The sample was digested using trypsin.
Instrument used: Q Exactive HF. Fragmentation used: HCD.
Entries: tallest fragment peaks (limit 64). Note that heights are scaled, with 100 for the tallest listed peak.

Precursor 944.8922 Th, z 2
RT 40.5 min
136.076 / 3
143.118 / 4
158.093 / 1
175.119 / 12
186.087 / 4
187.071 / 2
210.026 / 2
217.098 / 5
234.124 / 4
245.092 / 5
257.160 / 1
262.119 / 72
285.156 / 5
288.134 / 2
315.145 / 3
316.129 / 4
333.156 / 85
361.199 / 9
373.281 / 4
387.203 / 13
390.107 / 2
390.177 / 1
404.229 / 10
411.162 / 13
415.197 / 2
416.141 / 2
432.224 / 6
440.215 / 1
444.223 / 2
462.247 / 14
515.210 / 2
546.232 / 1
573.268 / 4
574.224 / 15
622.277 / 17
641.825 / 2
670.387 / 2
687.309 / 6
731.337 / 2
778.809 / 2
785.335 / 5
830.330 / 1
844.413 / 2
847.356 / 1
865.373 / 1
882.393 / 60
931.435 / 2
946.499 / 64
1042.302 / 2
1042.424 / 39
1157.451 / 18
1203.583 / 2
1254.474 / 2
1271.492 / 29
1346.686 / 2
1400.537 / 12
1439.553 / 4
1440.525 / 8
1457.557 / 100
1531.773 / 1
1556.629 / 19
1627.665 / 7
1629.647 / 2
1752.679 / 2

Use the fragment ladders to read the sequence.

Precursor: m/z 944.8922; charge: 2+; neutral mass: 1887.770 Da.

Reading from the C-terminal end, the y series starts at water plus a proton (19.018):
y1 175.119: +156.101 = R
y2 361.199: +186.080 = W
y3 462.247: +101.048 = T
y4 622.277: +160.030 = C(+57.02)
y5 785.335: +163.058 = Y
y6 882.393: +97.058 = P
y7 1042.424: +160.031 = C(+57.02)
y8 1157.451: +115.027 = D
y9 1271.492: +114.041 = N
y10 1400.537: +129.045 = E
y11 1457.557: +57.020 = G
y12 1556.629: +99.072 = V
y13 1627.665: +71.036 = A
From the last y ion to the intact peptide (MH+): 261.11 = a gap consistent with F + N

Start at 1.007 (a proton) and follow the b series from the N-terminus:
b2 262.119: +261.112 = a gap consistent with F + N
b3 333.156: +71.037 = A
b4 432.224: +99.068 = V
b(n) 847.356: +415.132 = a stretch that the mass alone does not identify

Together the steps give [gap 261.112]AVGENDC[+57.0215]PYC[+57.0215]TWR, with each open stretch written as its mass.

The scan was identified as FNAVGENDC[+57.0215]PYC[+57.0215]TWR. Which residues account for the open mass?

Gap 261.112 -> FN (261.111)
Total: 1887.767 Da calculated, 1887.770 Da from the precursor.

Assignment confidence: confident, 99%
Annotated peaks: 136.076 -> Y immonium | 158.093 -> y1-NH3 | 175.119 -> y1 | 186.087 -> internal-NA | 187.071 -> internal-GE | 234.124 -> a2 | 245.092 -> b2-NH3 | 262.119 -> b2 | 285.156 -> internal-NAV | 288.134 -> internal-TW | 315.145 -> b3-H2O | 316.129 -> b3-NH3 | 333.156 -> b3 | 361.199 -> y2 | 390.107 -> internal-NDC[+57.0215] | 404.229 -> a4 | 415.197 -> b4-NH3 | 416.141 -> internal-GEND | 432.224 -> b4 | 462.247 -> y3 | 622.277 -> y4 | 785.335 -> y5 | 830.330 -> b8-NH3 | 847.356 -> b8 | 865.373 -> y6-NH3 | 882.393 -> y6 | 1042.424 -> y7 | 1157.451 -> y8 | 1254.474 -> y9-NH3 | 1271.492 -> y9 | 1400.537 -> y10 | 1439.553 -> y11-H2O | 1440.525 -> y11-NH3 | 1457.557 -> y11 | 1556.629 -> y12 | 1627.665 -> y13